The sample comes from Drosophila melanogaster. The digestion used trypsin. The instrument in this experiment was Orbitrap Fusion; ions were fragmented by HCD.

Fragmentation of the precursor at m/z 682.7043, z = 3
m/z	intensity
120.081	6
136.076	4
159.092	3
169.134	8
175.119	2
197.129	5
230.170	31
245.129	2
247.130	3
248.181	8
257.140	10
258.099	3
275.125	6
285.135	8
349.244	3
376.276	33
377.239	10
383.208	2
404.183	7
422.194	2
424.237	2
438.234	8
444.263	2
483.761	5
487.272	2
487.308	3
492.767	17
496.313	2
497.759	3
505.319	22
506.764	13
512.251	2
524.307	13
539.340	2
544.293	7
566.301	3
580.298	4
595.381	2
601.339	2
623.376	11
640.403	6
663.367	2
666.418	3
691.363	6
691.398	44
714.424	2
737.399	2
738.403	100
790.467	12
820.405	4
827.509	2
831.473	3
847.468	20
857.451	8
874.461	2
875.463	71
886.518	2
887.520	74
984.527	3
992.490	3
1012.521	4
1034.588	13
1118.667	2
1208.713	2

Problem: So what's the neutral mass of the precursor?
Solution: It comes to 2045.091 Da, via (m/z − 1.00728) × 3.

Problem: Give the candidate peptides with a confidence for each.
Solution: {"[TMT6plex]-FFVDHHFPVWEK[TMT6plex]": "near certain, 99%"}

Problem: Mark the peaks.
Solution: 376.276 y1 +K[TMT6plex] | 505.319 y2 +E | 691.398 y3 +W | 790.467 y4 +V | 887.520 y5 +P | 444.263 y5 2+ | 1034.588 y6 +F | 377.239 b1 +[TMT6plex]-F | 524.307 b2 +F | 623.376 b3 +V | 738.403 b4 +D | 875.463 b5 +H | 438.234 b5 2+ | 1012.521 b6 +H | 506.764 b6 2+ | 580.298 b7 2+ +F | 487.308 y2-H2O | 857.451 b5-H2O | 497.759 b6-H2O 2+ | 349.244 a1 | 496.313 a2 | 595.381 a3 | 847.468 a5 | 984.527 a6 | 169.134 internal-PV-CO | 197.129 internal-PV | 245.129 internal-FP | 247.130 internal-HH-CO | 257.140 internal-HF-CO | 275.125 internal-HH | 285.135 internal-HF | 383.208 internal-PVW | 422.194 internal-HHF | 512.251 internal-PVWE | 120.081 imm. F | 159.092 imm. W | 230.170 whole tag

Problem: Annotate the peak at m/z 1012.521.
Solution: You are looking at b6 at m/z 1012.521, which corresponds to the first 6 residues (FFVDHH), charge 1+.